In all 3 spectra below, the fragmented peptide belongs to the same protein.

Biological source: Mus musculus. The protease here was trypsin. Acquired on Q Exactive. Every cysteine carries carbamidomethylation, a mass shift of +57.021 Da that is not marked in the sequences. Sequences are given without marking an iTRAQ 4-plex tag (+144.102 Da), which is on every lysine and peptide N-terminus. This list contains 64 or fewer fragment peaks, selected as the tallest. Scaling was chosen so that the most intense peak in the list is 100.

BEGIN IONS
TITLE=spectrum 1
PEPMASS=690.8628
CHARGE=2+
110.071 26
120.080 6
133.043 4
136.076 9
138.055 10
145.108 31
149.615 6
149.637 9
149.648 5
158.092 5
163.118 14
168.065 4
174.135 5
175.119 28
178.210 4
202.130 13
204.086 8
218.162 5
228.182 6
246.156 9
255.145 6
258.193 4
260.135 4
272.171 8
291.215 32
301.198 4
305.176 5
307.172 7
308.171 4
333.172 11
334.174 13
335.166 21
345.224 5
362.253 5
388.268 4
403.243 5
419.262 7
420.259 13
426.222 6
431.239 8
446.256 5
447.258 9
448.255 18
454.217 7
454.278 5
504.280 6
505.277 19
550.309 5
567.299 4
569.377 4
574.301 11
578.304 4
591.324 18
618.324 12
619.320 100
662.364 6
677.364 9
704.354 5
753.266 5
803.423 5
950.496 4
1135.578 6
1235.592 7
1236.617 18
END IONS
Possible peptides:
1. TGQFVTEEVAR 99%
Fragment matches: 120.08 = immonium F, 145.11 = whole tag, 158.09 = y1-NH3, 175.12 = y1, 218.16 = a1, 246.16 = b1, 345.22 = y3, 403.24 = a3, 431.24 = b3, 550.31 = a4, 578.30 = b4, 677.36 = b5, 704.35 = y6, 803.42 = y7, 950.50 = y8, 1135.58 = b9

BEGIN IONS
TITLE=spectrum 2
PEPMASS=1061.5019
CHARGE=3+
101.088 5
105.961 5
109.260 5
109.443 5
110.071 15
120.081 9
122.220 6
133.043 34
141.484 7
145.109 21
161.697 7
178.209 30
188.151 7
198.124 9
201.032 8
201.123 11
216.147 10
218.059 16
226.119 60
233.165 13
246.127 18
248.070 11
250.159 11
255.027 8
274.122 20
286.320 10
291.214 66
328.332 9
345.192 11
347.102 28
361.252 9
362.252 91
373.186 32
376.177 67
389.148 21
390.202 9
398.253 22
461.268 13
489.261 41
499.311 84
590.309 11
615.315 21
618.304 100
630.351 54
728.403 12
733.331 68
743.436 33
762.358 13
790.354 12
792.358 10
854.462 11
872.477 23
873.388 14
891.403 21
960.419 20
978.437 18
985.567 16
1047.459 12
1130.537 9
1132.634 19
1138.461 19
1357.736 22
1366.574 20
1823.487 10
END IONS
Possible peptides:
1. ACIEN(+0.98)GTSCIDICGEPQFLELMHAK 99%
Fragment matches: 110.07 = immonium H, 120.08 = immonium F, 133.04 = immonium C(cam), 145.11 = whole tag, 188.15 = a1, 198.12 = PQ-CO internal, 216.15 = b1, 218.06 = CG internal, 226.12 = PQ internal, 246.13 = CI-CO internal, 248.07 = SC internal, 250.16 = y3^2, 274.12 = CI internal, 291.21 = y1, 347.10 = CGE internal, 362.25 = y2, 373.19 = PQF internal, 376.18 = b2, 389.15 = CID internal, 390.20 = FLE internal, 461.27 = a3, 489.26 = b3, 499.31 = y3, 590.31 = a4, 615.32 = PQFLE internal, 618.30 = b4, 630.35 = y4, 728.40 = PQFLEL internal, 733.33 = b5, 743.44 = y5, 762.36 = a6, 790.35 = b6, 854.46 = y6-H2O, 872.48 = y6, 873.39 = b7-H2O, 891.40 = b7, 960.42 = b8-H2O, 978.44 = b8, 985.57 = y7, 1132.63 = y8, 1138.46 = b9, 1357.74 = y10, 1366.57 = b11

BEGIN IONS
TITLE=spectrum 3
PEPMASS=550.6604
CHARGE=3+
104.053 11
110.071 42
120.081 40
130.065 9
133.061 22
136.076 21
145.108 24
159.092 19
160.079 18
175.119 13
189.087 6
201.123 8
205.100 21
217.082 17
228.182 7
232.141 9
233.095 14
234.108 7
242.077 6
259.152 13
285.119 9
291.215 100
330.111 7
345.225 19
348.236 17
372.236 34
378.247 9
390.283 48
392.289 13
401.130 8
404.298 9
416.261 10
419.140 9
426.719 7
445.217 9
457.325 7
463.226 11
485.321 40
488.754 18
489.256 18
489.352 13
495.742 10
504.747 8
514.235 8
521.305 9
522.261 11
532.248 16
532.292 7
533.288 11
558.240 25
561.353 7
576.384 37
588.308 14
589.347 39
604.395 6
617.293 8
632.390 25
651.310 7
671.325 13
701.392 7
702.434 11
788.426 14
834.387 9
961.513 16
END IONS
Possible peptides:
1. SIPFLGSDISVVK 99%
Fragment matches: 120.08 = immonium F, 145.11 = whole tag, 232.14 = b1, 291.22 = y1, 345.23 = b2, 390.28 = y2, 489.35 = y3, 561.35 = a4, 576.38 = y4, 589.35 = b4, 617.29 = PFLGSD internal, 702.43 = b5, 961.51 = b8

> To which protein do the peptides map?
Saccharopine dehydrogenase-like oxidoreductase (Sccpdh, Q8R127).

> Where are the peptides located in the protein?
TGQFVTEEVAR (19-29), ACIENGTSCIDICGEPQFLELMHAK (112-136), SIPFLGSDISVVK (245-257).

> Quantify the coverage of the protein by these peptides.
11% of the sequence (49 out of 429 residues).